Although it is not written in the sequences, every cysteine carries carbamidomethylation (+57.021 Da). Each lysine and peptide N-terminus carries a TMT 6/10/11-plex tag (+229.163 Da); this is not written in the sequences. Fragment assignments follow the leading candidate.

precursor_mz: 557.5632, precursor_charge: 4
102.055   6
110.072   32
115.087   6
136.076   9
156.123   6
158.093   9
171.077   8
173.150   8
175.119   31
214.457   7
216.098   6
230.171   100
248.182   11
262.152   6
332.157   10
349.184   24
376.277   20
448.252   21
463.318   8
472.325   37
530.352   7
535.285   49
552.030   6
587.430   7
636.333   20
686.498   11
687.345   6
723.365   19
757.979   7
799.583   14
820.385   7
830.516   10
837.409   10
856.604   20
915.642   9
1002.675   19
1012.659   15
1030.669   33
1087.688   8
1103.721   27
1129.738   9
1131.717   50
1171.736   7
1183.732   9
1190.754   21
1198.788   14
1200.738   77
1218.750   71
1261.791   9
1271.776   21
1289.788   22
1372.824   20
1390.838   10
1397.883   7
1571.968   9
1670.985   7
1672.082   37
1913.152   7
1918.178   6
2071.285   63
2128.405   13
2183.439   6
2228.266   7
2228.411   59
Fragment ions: whole tag = 230.171, b8-H2O = 1200.738, b8 = 1218.750, b7 = 1131.717, y5 = 535.285, b5^2+ = 472.325, b6 = 1030.669, y1 = 175.119, a7 = 1103.721, y3 = 349.184, b9 = 1289.788, b9-H2O = 1271.776, y4 = 448.252, a8 = 1190.754, b4 = 856.604, y6 = 636.333, b10-H2O = 1372.824, a6 = 1002.675, y7 = 723.365, b6-H2O = 1012.659, b3 = 799.583, b2 = 686.498, b10 = 1390.838, y8 = 837.409, y3-NH3 = 332.157, y1-NH3 = 158.093, a9 = 1261.791, b5-H2O^2+ = 463.318, y8-NH3 = 820.385, b1 = 587.430, int. TN = 216.098, y2 = 262.152
Peptide call: KVLGSSTSATNSTSVSSR 99%
PTMs: only the fixed ones
Error: +0.7 ppm
Matched intensity: 65%
Backbone bonds with an ion: 17 of 17
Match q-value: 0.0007
From protein: PCNA-associated factor (PCLAF, Q15004)
Residues: 24-41
Organism: Homo sapiens
Order not shown by the fragments: none

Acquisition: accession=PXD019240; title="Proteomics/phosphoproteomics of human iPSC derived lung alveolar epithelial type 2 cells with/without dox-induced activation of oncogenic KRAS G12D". This one is from Homo sapiens. Sample conditions: strain: iPSC line with NKX2-1 GFP and SFTPC tdTomato reporters; material: iPSC-derived alveolar epithelial type 2 cells; genotype: doxycycline-inducible KRAS G12D in AAVS1; extract: whole proteome; tmt mix: doxycycline vs vehicle. Proteolysis: trypsin. Analysis was carried out on Q Exactive HF-X. Multiply charged fragments may be listed at their singly charged m/z, since the data were charge-deconvoluted.